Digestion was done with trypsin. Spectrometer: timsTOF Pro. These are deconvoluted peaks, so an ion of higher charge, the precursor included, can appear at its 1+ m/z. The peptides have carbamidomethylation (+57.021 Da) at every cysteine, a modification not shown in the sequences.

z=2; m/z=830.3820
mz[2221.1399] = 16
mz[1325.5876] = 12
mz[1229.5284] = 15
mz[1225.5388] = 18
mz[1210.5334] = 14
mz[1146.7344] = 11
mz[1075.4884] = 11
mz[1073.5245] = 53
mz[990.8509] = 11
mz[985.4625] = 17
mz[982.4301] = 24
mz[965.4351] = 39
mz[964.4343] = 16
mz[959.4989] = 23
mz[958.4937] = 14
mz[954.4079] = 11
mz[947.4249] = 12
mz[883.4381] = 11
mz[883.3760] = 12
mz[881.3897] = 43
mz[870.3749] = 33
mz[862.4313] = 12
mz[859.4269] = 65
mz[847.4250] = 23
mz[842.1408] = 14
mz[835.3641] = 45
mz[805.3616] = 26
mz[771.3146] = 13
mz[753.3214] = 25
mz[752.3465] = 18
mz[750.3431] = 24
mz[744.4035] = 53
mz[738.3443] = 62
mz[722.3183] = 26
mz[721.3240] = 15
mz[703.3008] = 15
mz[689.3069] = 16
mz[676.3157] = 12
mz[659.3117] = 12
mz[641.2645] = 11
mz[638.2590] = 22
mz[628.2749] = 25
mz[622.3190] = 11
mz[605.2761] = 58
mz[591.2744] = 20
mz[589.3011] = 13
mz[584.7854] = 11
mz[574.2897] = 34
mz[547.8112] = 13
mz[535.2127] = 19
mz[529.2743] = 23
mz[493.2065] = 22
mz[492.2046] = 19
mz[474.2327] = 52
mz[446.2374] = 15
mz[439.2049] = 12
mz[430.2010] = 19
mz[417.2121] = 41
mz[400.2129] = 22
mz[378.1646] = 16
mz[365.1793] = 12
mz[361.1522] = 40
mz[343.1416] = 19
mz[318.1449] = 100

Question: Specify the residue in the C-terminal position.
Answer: That is methionine (M).

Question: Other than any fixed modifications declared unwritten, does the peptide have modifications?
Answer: No, there is none to report.

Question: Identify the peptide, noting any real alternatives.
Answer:
* MTQIMFETFNVPAM: 0.99

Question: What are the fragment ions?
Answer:
318.1449  y3
343.1416  b3-H2O
361.1522  b3
378.1646  internal-FET
417.2121  y4
446.2374  a4
474.2327  b4
492.2046  internal-ETFN
605.2761  b5
752.3465  b6
881.3897  b7
964.4343  b8-H2O
982.4301  b8
1225.5388  b10-H2O
1325.5876  b11-NH3